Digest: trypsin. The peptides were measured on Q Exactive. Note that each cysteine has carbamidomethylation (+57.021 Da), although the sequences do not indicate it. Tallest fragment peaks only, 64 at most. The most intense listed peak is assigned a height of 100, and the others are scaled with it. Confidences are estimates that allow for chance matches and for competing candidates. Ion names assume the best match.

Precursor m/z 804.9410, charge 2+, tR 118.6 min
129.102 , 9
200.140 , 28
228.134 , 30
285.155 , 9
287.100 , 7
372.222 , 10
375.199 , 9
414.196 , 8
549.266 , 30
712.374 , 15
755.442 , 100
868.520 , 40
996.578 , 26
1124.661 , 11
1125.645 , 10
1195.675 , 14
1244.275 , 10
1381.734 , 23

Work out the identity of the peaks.
375.199 (y3 +AER) | 755.442 (y7) | 868.520 (y8 +L) | 996.578 (y9 +Q) | 1195.675 (y11 +AQ) | 1381.734 (y13 +GE) | 228.134 (b2 +NL) | 285.155 (b3 +G) | 414.196 (b4 +E) | 200.140 (a2)

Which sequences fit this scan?
NLGEAQQLPALVAER (high)

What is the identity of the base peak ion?
m/z 755.442 = y7; the last 7 residues (PALVAER), charge 1+.

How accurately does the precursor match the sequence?
The calculated m/z equals 804.9388; accordingly, the error equals +2.7 ppm.

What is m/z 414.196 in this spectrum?
m/z 414.196 is due to b4, that is, the first 4 residues (NLGE), charge 1+.

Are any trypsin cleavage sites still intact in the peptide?
No missed cleavages.